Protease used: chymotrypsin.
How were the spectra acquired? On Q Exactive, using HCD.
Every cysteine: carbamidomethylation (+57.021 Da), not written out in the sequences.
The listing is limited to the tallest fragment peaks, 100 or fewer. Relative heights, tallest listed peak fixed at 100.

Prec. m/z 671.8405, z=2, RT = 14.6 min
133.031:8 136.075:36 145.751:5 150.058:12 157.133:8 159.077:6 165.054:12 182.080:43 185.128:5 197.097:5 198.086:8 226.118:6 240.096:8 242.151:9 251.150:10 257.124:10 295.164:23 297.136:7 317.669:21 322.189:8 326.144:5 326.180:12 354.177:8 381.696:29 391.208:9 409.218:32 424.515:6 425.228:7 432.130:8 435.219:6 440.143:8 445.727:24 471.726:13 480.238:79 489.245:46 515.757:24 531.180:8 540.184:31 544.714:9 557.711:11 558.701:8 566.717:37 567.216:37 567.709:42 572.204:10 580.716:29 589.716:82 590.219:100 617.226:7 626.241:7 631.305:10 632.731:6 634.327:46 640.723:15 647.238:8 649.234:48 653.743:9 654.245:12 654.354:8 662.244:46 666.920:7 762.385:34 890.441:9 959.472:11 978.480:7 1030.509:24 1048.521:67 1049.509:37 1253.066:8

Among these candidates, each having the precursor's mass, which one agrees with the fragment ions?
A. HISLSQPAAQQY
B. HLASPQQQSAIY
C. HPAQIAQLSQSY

B, i.e. HLASPQQQSAIY. The b and y ion matches total 2 for A, 13 for B and 1 for C.

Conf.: very high, 99%
Peak identities:
136.075 → imm Y
157.133 → int. LA-CO
159.077 → int. AS
182.080 → y1+
185.128 → int. LA
226.118 → int. PQ
251.150 → b2+
257.124 → int. QQ
295.164 → y2+
317.669 → b6++
322.189 → b3+
354.177 → int. PQQ
381.696 → b7++
391.208 → b4-H2O+
409.218 → b4+
435.219 → y4-H2O+
445.727 → b8++
480.238 → b9-H2O++
489.245 → b9++
515.757 → b10-H2O++
634.327 → b6+
762.385 → b7+
890.441 → b8+
959.472 → b9-H2O+
1030.509 → b10-H2O+
1048.521 → b10+